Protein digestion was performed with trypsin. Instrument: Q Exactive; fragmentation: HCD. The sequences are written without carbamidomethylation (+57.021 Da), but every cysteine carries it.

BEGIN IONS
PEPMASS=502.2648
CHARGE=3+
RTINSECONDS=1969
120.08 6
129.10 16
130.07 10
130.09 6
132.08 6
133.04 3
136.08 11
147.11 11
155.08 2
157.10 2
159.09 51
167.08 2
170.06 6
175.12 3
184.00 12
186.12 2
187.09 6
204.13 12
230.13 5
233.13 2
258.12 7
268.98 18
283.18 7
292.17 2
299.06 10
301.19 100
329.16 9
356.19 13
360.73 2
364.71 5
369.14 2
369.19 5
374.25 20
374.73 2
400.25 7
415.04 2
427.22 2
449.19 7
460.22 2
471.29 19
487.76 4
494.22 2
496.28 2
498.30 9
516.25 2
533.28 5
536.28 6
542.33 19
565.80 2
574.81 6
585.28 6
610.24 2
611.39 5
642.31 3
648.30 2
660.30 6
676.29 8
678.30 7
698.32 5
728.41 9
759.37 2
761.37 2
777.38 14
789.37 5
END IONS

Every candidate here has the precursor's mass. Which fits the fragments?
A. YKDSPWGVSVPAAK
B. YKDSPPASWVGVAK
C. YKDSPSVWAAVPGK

It's C: YKDSPSVWAAVPGK.

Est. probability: 0.99
Ion assignments:
m/z 129.10: y1-H2O+
m/z 130.09: y1-NH3+
m/z 136.08: imm Y
m/z 147.11: y1+
m/z 155.08: int(PG)
m/z 159.09: imm W
m/z 186.12: y2-H2O+
m/z 204.13: y2+
m/z 230.13: int(WA-CO)
m/z 258.12: int(WA)
m/z 283.18: y3-H2O+
m/z 292.17: b2+
m/z 301.19: y3+
m/z 329.16: int(WAA)
m/z 356.19: y7-NH3++
m/z 364.71: y7++
m/z 400.25: y4+
m/z 471.29: y5+
m/z 494.22: b4+
m/z 542.33: y6+
m/z 660.30: b6-H2O+
m/z 678.30: b6+
m/z 728.41: y7+
m/z 759.37: b7-H2O+
m/z 777.38: b7+